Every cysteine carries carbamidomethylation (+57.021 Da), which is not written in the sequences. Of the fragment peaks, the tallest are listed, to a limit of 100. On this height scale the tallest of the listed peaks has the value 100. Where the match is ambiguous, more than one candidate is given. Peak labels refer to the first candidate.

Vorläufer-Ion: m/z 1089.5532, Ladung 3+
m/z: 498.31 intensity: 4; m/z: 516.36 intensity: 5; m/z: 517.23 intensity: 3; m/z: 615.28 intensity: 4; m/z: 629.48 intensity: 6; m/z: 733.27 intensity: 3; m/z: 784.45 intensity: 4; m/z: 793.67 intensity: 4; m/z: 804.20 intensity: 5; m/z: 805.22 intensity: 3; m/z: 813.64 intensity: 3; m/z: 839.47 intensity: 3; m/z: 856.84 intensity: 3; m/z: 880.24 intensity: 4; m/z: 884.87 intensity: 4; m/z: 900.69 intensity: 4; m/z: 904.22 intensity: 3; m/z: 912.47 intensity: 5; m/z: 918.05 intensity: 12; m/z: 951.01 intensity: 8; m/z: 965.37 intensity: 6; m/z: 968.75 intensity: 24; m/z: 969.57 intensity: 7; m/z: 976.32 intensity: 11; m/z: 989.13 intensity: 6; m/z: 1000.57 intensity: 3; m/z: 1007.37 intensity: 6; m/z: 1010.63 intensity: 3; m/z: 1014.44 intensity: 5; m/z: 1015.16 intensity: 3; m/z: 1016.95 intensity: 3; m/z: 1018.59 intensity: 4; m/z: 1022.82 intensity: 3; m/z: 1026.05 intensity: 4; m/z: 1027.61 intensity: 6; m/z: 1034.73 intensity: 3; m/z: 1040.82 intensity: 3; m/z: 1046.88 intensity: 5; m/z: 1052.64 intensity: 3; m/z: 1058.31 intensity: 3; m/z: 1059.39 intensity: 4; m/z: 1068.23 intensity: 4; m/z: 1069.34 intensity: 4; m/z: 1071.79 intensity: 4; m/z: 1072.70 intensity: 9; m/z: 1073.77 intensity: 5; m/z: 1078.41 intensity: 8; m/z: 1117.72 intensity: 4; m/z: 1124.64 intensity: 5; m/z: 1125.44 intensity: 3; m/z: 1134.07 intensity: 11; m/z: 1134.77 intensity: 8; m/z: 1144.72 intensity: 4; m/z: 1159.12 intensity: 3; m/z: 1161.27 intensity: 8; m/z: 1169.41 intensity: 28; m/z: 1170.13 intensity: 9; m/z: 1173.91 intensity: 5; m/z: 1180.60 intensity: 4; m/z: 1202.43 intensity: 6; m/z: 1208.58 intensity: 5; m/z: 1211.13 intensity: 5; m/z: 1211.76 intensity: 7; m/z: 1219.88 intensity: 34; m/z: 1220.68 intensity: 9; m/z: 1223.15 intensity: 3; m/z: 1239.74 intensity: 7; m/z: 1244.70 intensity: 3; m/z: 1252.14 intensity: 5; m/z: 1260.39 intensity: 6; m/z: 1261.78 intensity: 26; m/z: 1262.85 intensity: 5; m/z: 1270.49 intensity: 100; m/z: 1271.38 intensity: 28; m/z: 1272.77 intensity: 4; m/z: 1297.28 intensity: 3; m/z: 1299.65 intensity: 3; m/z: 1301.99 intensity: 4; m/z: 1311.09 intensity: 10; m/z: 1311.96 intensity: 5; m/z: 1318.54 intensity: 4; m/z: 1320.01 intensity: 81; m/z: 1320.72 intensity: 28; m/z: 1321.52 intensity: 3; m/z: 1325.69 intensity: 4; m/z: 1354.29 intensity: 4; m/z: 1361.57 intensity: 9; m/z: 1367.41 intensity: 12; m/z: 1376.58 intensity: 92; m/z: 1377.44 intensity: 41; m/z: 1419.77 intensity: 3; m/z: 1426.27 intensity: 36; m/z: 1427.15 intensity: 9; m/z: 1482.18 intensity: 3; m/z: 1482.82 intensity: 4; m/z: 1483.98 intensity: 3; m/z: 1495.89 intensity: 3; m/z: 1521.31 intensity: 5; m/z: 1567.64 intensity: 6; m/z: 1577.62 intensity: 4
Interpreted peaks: 516.36: b5, 629.48: b6, 839.47: y14++, 918.05: y24+++, 968.75: y16++, 1014.44: y8, 1169.41: y20++, 1219.88: y21++, 1270.49: y22++, 1311.09: y23-H2O++ or y23-NH3++, 1320.01: y23++, 1367.41: y24-H2O++, 1376.58: y24++
Candidate sequences:
1) GMDIVIVTTANTDEEAR(+10)ELLANFGMPFR(+10)K(+8): 0.99
Elemental formula: C123[13C]18H228N28[15N]10O45S2 | Mass error: -2.8 ppm | Matched intensity: 43% | Cleavages seen: 8 of 28 | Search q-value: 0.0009 | Taxon: Staphylococcus aureus | Observed mass: 3265.638 Da

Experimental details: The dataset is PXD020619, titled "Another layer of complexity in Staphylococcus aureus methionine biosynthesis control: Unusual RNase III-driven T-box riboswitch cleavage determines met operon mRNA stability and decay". Sample: Staphylococcus aureus subsp. aureus str. Newman. enzyme=trypsin. The method of fragmentation was CID. Fragment tolerance: 0.5 m/z.